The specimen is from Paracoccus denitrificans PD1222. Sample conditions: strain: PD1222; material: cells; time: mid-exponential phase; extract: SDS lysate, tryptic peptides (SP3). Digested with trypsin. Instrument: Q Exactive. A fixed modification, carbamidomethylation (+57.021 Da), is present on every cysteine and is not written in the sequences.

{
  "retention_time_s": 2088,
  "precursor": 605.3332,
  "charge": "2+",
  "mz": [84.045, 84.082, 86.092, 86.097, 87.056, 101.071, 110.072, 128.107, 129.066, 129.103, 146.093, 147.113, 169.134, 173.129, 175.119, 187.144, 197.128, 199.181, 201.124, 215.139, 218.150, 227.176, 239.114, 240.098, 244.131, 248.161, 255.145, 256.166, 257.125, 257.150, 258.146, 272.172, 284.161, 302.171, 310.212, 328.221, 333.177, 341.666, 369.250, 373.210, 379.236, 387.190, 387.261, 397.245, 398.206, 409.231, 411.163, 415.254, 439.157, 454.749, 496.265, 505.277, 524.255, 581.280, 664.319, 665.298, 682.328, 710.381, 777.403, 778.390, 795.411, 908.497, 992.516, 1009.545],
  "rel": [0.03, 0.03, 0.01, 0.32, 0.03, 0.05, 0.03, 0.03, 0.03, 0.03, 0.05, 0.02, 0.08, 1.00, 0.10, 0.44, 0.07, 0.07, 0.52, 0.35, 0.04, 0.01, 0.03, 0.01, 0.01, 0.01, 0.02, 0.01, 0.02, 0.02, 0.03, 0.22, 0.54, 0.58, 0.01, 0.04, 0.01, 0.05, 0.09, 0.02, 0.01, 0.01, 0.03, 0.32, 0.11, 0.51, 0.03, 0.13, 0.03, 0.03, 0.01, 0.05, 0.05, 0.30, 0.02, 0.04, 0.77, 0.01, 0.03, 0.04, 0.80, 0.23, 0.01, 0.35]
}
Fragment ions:
immonium L/I: 86.097
immonium H: 110.072
a2: 173.129
y1: 175.119
internal IT-CO: 187.144
internal IT-H2O: 197.128
internal II-CO: 199.181
b2: 201.124
internal IT: 215.139
internal II: 227.176
y2-NH3: 255.145
y2: 272.172
b3-H2O: 284.161
b3: 302.171
internal ITI-H2O: 310.212
internal ITI: 328.221
y6 2+: 341.666
internal ITGD: 387.190
a4: 387.261
b4-H2O: 397.245
y7 2+: 398.206
y3: 409.231
internal TGDH: 411.163
b4: 415.254
y8 2+: 454.749
y9-H2O 2+: 496.265
y9 2+: 505.277
y4: 524.255
y5: 581.280
y6-H2O: 664.319
y6-NH3: 665.298
y6: 682.328
y7-H2O: 777.403
y7-NH3: 778.390
y7: 795.411
y8: 908.497
y9-NH3: 992.516
y9: 1009.545
Leading candidate: SITIITGDHPR (secure, 99%)
PTMs: none | Error: +0.4 ppm | Cleavages seen: 9 of 10 | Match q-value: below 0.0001 | Taxon: Paracoccus denitrificans | Neutral mass: 1208.652 Da | Stretches of unproven order: S1-I2